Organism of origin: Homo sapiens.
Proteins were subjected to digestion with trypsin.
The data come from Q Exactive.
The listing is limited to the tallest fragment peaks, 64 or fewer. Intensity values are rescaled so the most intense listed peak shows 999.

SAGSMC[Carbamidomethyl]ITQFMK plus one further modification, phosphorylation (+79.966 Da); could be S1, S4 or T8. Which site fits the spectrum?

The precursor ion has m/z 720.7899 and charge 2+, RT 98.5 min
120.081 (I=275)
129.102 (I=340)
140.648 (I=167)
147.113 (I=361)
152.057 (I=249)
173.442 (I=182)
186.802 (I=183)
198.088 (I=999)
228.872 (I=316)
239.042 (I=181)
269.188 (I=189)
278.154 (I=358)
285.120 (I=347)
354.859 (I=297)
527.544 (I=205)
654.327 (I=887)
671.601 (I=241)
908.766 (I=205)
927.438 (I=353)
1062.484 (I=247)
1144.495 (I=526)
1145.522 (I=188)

The modification sits at S1, so the peptide is S[Phospho]AGSMC[Carbamidomethyl]ITQFMK. What is seen for b2 at 239.042 and y9 at 1145.522 fits S1 and does not fit S4. What is seen for y5 at 654.327, y7 at 927.438 and y9 at 1145.522 fits S1 and does not fit T8.

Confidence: 0.98
Matched peaks: 120.081 (F immonium) | 129.102 (y1-H2O) | 147.113 (y1) | 198.088 (b3-H3PO4) | 239.042 (b2) | 278.154 (y2) | 285.120 (b4-H3PO4) | 654.327 (y5) | 927.438 (y7) | 1145.522 (y9)